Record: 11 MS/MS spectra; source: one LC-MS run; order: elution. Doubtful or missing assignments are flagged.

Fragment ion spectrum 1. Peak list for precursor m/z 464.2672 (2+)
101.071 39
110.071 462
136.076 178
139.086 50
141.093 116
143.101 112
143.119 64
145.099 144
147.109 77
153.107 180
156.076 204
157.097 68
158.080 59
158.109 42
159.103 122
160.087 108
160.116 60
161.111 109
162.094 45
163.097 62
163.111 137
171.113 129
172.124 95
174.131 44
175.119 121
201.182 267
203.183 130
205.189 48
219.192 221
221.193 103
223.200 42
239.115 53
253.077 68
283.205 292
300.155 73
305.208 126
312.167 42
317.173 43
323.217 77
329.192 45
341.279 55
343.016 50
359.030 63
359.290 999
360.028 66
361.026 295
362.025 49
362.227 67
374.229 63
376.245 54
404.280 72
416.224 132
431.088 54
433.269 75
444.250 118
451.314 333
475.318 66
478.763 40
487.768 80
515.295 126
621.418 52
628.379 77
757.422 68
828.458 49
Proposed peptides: {"VAELVSPGR": 0.90}
Molecular formula: C40H70N12O13
Cleavages seen: 7 of 8
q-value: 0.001
From protein: Gelsolin (C7M84_011321, A0A3R7MUZ7)
Protein positions: 579-587
Interpreted peaks:
y1	175.119
y3	329.192
y4	416.224
y5	515.295
y6	628.379
y7	757.422
y8	828.458
b2	171.113
b3	300.155
y3-17	312.167
a2	143.119

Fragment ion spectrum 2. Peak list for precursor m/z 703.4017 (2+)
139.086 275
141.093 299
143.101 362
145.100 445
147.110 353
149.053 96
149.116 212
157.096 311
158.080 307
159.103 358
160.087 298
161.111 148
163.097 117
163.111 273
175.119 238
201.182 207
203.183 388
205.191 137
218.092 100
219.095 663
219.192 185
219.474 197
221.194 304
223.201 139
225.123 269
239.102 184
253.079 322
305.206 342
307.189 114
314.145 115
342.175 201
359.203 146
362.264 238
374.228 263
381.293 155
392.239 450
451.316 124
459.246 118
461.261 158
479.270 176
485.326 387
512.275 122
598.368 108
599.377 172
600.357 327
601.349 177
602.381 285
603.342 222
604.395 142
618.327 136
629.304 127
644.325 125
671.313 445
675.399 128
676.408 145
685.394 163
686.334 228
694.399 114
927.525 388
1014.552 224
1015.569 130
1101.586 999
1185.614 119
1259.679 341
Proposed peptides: {"(+304.21)-SSPVLASTPSR": 0.99}
Molecular formula: C53[13C]7H104N17[15N]O20
Cleavages seen: 6 of 10
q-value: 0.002
From protein: alpha-mannosidase (C7M84_003703, A0A3R7QFZ9)
Protein positions: 438-448
Interpreted peaks:
y1	175.119
y3	359.203
y6	618.327
y9	927.525
y10	1014.552
b1	392.239
b2	479.270
b4	675.399
y3-17	342.175
b2-18	461.261
precursor-18^2	694.399

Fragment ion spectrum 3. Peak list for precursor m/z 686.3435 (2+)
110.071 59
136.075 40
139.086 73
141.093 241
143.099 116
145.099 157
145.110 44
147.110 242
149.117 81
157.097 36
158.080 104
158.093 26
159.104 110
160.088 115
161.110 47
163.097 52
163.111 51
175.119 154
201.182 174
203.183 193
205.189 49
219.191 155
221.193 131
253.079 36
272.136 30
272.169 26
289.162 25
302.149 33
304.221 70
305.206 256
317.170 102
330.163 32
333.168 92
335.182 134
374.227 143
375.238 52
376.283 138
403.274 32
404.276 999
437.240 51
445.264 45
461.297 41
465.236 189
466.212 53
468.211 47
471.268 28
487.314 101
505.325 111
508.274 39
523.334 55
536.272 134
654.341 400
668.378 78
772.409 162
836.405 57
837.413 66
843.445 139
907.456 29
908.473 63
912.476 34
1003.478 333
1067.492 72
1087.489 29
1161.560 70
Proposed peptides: {"(+304.21)-C(+57.02)APGFVM(+15.99)NR": 0.65}
Interpreted peaks:
y1	175.119
y2	289.162
y7	836.405
y8	907.456
b1	465.236
b2	536.272
b5	837.413
y1-17	158.093
y2-17	272.136
y4-64	471.268
y7-64	772.409
y8-64	843.445
a1	437.240
precursor-64^2	654.341

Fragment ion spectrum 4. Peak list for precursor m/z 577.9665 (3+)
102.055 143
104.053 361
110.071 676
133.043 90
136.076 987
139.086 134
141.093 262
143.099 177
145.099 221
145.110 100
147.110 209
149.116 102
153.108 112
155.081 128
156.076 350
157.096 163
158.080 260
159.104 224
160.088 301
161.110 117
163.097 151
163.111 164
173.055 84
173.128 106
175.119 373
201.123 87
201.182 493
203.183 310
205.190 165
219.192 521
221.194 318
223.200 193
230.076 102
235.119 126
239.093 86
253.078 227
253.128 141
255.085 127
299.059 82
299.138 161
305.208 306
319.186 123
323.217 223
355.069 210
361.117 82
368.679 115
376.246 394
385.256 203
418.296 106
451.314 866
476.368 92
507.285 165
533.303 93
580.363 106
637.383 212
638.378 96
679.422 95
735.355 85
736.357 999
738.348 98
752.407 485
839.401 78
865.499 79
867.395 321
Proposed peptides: {"(+304.21)-AMNDMLN(+0.98)GEK(+304.21)": 0.90}
Molecular formula: C58[13C]14H122N18[15N]2O24S2
Cleavages seen: 8 of 9
From protein: VWFA domain-containing protein (C7M84_015310, A0A423SR26)
Protein positions: 392-401
Interpreted peaks:
y1	451.314
y2	580.363
y3	637.383
y4	752.407
y5	865.499
b1	376.246
b2	507.285
b4	736.357
b5	867.395
a5	839.401
internal MND	361.117
imm. E	102.055
imm. M	104.053

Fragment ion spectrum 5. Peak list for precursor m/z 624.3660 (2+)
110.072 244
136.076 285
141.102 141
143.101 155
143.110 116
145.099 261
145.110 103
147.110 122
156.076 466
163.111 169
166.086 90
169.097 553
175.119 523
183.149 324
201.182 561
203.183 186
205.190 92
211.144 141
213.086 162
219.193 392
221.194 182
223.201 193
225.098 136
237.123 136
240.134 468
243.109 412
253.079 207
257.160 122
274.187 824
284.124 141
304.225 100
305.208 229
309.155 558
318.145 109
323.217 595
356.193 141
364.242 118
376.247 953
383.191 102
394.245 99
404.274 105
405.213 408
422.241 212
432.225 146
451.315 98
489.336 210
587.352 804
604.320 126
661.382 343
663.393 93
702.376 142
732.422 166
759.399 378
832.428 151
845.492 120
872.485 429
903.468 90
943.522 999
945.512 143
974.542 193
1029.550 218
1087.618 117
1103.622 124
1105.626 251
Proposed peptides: {"(+304.21)-AIGN(+0.98)ALEVR": 0.99}
Molecular formula: C47[13C]7H94N15[15N]O17
Cleavages seen: 8 of 8
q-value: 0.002
Interpreted peaks:
y1	175.119
y2	274.187
y5	587.352
y6	702.376
y7	759.399
y8	872.485
b1	376.247
b2	489.336
b4	661.382
b5	732.422
b6	845.492
b7	974.542
y2-17	257.160

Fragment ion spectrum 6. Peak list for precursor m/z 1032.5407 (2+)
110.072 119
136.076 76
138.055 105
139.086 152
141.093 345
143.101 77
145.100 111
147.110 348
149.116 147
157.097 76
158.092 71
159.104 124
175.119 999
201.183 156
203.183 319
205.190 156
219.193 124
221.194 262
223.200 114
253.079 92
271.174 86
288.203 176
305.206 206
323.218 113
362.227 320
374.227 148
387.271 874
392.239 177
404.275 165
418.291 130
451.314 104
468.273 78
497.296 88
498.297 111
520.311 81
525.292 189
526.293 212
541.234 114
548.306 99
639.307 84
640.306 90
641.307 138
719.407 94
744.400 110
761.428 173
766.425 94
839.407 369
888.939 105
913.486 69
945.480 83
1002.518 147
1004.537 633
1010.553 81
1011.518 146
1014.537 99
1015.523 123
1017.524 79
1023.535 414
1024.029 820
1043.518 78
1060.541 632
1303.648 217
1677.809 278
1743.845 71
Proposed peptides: {"(+304.21)-GWGRPSDSASGISDVLR": 0.90}
Molecular formula: C81[13C]7H142N27[15N]O29
Cleavages seen: 7 of 16
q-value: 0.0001
Interpreted peaks:
y1	175.119
y2	288.203
y3	387.271
y10	1004.537
y13	1303.648
b1	362.227
b2	548.306
b4	761.428
b7	1060.541
b14	1677.809
b14^2	839.407
b15^2	888.939
b16^2	945.480
y1-17	158.092
y2-17	271.174
b4-17	744.400
b7-17	1043.518
a2	520.311
precursor-18^2	1023.535
precursor-17^2	1024.029

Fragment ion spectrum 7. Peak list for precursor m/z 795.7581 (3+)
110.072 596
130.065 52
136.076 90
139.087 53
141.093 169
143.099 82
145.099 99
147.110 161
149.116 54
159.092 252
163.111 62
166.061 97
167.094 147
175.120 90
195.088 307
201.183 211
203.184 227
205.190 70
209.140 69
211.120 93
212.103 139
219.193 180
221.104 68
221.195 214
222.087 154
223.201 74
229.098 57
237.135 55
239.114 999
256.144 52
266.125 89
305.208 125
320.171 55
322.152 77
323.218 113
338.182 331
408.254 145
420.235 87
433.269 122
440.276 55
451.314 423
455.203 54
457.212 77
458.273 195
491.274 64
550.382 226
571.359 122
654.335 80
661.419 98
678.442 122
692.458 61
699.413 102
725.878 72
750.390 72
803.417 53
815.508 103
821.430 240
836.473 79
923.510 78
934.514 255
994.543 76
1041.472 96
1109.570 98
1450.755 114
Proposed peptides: {"(+304.21)-QTESALPMLDASHQLPVSR at M+1": 0.99}
Molecular formula: C95[13C]7H170N29[15N]O33S
Cleavages seen: 12 of 18
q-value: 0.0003
Interpreted peaks:
y1	175.120
y4	458.273
y5	571.359
y6	699.413
y7	836.473
y8	923.510
y9	994.543
y10	1109.570
y13	1450.755
y13^2	725.878
b1	433.269
b4	750.390
b5	821.430
b6	934.514
b5-18	803.417
internal PMLD	457.212
imm. H	110.072

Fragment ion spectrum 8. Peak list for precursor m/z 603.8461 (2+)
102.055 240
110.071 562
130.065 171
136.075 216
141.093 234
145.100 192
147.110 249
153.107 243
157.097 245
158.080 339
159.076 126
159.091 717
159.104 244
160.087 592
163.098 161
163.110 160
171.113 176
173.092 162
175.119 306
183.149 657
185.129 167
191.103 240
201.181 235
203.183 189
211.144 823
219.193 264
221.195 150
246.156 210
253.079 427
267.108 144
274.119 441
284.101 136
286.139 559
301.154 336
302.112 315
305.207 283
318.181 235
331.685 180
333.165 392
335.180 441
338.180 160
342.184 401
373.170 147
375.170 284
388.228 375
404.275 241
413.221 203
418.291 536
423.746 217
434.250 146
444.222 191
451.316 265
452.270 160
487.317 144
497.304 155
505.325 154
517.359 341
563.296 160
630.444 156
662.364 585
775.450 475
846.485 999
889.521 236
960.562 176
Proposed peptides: {"(+304.21)-EEVLAIAAS": 0.55}
Interpreted peaks:
b1	434.250
b2	563.296
b3	662.364
b4	775.450
b5	846.485
y2-18	159.076
imm. E	102.055

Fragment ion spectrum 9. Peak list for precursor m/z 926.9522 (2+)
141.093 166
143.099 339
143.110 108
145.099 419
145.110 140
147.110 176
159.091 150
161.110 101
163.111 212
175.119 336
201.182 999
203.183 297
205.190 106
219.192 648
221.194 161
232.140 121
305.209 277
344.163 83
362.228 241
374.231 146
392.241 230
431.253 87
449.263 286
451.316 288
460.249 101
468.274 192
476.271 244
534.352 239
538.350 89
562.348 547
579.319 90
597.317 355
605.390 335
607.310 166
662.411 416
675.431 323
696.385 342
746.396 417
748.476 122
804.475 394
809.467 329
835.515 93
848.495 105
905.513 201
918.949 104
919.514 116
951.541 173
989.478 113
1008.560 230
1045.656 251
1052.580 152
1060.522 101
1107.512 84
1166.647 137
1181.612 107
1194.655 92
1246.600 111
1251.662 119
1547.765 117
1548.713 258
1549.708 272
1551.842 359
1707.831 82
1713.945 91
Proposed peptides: {"(+304.21)-GNMWAQDWSNIAR": 0.80}
Interpreted peaks:
y1	175.119
y6	746.396
y8	989.478
y9	1060.522
y10	1246.600
b1	362.228
b2	476.271
b3	607.310
b7	1107.512
a3	579.319
imm. W	159.091

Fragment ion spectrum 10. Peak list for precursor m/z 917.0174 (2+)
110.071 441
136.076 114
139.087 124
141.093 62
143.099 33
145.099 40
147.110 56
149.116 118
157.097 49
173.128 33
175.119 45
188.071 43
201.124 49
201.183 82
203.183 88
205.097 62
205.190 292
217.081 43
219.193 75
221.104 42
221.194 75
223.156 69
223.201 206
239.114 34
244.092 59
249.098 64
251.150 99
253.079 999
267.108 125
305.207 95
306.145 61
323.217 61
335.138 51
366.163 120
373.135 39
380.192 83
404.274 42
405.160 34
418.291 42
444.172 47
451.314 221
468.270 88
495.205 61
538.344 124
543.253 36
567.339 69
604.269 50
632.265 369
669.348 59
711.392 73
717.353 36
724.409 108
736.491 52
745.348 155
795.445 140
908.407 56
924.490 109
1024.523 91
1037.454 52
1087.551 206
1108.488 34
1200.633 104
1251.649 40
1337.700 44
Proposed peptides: {"DQEALDAQLITAIK(+304.21)": 0.40}
Interpreted peaks:
y1	451.314
y4	736.491
b2	244.092
b3	373.135
b4	444.172

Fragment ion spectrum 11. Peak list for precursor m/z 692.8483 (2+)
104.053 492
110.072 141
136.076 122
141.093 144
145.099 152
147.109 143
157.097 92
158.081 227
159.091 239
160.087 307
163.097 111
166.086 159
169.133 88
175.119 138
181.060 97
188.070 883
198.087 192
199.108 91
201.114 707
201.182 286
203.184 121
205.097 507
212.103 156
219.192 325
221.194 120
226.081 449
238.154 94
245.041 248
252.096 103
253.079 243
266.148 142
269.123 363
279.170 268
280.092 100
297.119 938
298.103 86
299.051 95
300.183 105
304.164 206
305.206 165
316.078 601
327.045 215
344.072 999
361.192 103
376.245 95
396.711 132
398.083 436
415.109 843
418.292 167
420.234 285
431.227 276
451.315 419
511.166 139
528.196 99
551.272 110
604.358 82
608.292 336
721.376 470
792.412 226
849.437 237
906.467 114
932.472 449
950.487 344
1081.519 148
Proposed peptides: {"(+304.21)-DMGLAGTMVW": 0.99}
Molecular formula: C54[13C]7H97N14[15N]O17S2
Cleavages seen: 9 of 9
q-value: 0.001
Interpreted peaks:
y1	205.097
y2	304.164
b1	420.234
b2	551.272
b3	608.292
b4	721.376
b5	792.412
b6	849.437
b7	950.487
b8	1081.519
b7-18	932.472
imm. M	104.053
imm. W	159.091
whole tag	305.206

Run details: Organism: Penaeus vannamei. Sample conditions: material: hepatopancreas; treatment: white spot syndrome virus infection; time: 12 h post infection. Proteins were proteolysed with trypsin. These spectra were measured on Q Exactive HF.